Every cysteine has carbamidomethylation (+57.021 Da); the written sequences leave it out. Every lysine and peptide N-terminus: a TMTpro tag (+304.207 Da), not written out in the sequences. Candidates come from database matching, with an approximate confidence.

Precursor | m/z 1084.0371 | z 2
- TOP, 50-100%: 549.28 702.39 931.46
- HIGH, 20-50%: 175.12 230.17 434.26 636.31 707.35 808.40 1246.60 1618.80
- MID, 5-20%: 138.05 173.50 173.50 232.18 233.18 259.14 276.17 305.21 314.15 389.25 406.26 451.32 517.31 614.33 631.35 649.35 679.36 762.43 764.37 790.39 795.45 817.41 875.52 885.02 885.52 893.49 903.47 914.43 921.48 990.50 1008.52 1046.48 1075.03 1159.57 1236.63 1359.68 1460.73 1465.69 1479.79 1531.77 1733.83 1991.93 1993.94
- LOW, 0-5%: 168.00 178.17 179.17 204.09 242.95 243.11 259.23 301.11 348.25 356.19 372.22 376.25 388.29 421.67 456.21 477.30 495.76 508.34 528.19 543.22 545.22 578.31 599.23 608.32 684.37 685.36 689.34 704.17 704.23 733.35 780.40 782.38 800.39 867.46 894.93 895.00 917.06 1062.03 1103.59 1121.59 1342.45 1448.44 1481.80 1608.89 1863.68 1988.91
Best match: EDSATISLDNDANQITR
Posterior probability: 99%
Modifications: only the fixed ones
Molecular formula: C82[13C]7H148N24[15N]2O36
Error: -5.9 ppm
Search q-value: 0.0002
Neutral mass: 2166.060 Da
Peak identities:
- y6, 702.39
- y8, 931.46
- b2, 549.28
- b5, 808.40
- y11, 1246.60
- b1, 434.26
- y1, 175.12
- y15, 1618.80
- b4, 707.35
- b3, 636.31
- cleaved tag, 305.21
- b6-H2O, 903.47
- y9, 1046.48
- y13, 1460.73
- b6, 921.48
- b7, 1008.52
- y10, 1159.57
- a1, 406.26
- b7-H2O, 990.50
- y2, 276.17
- y12, 1359.68
- prec-H2O^2, 1075.03
- b9, 1236.63
- b5-H2O, 790.39
- y8-NH3, 914.43
- y16, 1733.83
- b11, 1465.69
- y7, 817.41
- y4, 517.31
- y2-NH3, 259.14
- y14, 1531.77
- a4, 679.36
- y5-NH3, 614.33
- a6, 893.49
- y5, 631.35
- y3, 389.25
- int(ANQ), 314.15
- y6-NH3, 685.36
- a5, 780.40
- int(NQ), 243.11
- a3, 608.32
- b4-H2O, 689.34
- y7-NH3, 800.39
- b8-H2O, 1103.59
- int(NQI), 356.19
- int(NDA), 301.11
- b8, 1121.59
- y6-H2O, 684.37
- y3-NH3, 372.22

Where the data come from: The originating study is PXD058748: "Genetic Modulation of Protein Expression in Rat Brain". The biological source of the sample is Rattus norvegicus. Recorded for this sample: material: whole brain. Proteins were digested with trypsin. Setup: Orbitrap Fusion, HCD.